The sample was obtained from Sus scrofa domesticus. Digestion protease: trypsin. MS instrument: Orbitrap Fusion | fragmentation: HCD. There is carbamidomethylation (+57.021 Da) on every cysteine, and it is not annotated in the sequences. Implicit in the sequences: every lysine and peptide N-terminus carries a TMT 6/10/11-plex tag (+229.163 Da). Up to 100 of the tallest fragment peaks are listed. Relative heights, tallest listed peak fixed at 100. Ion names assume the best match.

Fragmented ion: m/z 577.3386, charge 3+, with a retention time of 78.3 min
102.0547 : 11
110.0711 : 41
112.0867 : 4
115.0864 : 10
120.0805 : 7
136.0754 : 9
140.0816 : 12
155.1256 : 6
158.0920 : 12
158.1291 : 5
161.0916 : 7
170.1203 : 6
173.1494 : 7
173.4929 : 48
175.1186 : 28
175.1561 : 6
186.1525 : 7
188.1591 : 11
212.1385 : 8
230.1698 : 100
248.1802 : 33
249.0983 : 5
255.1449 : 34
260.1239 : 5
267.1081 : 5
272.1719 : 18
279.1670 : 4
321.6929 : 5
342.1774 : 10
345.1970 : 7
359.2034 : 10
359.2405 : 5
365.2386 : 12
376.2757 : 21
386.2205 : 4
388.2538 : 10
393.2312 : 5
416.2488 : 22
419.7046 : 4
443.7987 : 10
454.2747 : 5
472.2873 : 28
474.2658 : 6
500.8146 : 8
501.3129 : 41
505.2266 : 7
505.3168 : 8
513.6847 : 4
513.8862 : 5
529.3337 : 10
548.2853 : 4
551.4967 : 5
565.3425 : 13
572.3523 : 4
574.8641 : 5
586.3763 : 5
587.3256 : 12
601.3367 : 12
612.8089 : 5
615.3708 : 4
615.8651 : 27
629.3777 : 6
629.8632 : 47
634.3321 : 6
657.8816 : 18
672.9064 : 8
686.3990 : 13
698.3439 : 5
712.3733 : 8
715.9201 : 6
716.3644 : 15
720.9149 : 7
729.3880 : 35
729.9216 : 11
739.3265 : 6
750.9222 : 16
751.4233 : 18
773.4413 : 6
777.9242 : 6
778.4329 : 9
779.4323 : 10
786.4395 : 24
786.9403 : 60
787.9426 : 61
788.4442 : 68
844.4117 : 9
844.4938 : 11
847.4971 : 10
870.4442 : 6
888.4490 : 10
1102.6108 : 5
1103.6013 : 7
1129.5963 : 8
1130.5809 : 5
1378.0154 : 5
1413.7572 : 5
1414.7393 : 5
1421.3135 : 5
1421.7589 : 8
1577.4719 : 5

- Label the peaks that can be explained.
  175.1186 -> y1+; 272.1719 -> y2+; 359.2034 -> y3+; 472.2873 -> y4+; 729.3880 -> y6+; 844.4117 -> y7+; 657.8816 -> y9++; 416.2488 -> b1+; 529.3337 -> b2+; 443.7987 -> b3++; 501.3129 -> b4++; 565.3425 -> b5++; 629.8632 -> b6++; 686.3990 -> b7++; 729.9216 -> b8++; 158.0920 -> y1-NH3+; 255.1449 -> y2-NH3+; 342.1774 -> y3-NH3+; 454.2747 -> y4-H2O+; 720.9149 -> b8-H2O++; 388.2538 -> a1+; 586.3763 -> internal LKD; 102.0547 -> imm. E; 112.0867 -> imm. R-NH3; 230.1698 -> cleaved tag

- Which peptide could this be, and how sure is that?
  - WLKDQELSPR (prob. 0.99)

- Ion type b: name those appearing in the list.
  b1, b2, b3, b4, b5, b6, b7 and b8.

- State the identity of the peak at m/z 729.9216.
  Peak m/z 729.9216 -> b8++: the first 8 residues (WLKDQELS), charge 2+.